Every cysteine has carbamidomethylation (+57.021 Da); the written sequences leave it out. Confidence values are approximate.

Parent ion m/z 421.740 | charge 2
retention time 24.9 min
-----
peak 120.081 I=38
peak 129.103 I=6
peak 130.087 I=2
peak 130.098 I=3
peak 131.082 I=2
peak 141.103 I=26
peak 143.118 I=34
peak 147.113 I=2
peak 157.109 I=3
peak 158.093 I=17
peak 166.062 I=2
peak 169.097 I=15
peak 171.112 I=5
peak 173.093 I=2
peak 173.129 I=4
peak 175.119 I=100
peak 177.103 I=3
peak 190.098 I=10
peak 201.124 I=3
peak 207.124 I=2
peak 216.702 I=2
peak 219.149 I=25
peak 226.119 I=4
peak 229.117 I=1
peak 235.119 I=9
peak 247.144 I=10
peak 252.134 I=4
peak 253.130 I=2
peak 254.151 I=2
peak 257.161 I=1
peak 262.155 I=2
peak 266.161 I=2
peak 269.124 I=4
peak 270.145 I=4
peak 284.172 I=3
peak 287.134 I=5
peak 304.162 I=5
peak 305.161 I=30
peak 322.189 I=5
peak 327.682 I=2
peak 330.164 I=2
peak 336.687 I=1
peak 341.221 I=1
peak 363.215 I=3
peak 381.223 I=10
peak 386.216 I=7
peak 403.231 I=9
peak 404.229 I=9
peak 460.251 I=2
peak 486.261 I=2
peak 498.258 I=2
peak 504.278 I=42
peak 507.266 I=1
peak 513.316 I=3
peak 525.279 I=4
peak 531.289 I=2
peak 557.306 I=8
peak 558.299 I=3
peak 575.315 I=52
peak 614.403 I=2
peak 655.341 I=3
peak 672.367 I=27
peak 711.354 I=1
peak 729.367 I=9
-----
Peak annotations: y1 175.119; y2 304.162; y3 403.231; y4 504.278; y5 575.315; y6 672.367; y6^2 336.687; b2 171.112; y1-H2O 157.109; y1-NH3 158.093; y2-NH3 287.134; y5-H2O 557.306; y6-NH3 655.341; y6-H2O^2 327.682; a2 143.118; int PA-CO 141.103; int PA 169.097; int AT 173.093; int TV-CO 173.129; int TV 201.124; int VE 229.117; int PAT-H2O 252.134; int PAT 270.145; int TVE 330.164; int PATVE 498.258
Interpretation: GIPATVER, probability 99%
PTMs: none | Chemical formula: C36H63N11O12 | Theoretical neutral mass: 841.4658 Da | Matched intensity: 62% | Bonds covered: 6 of 7 | Taxon: Proteus mirabilis | Measured neutral mass: 841.465 Da | Residues the ladder does not order: G1-I2

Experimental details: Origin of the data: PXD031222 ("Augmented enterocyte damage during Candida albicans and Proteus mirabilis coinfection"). Organisms in this study: Candida albicans and Proteus mirabilis HI4320. Conditions of this sample: strain: HI4320; medium: KBM cell culture medium; treatment: none (unconditioned medium); time: 5 h. The proteins were cleaved with trypsin. Mass spectrometer used: Q Exactive HF.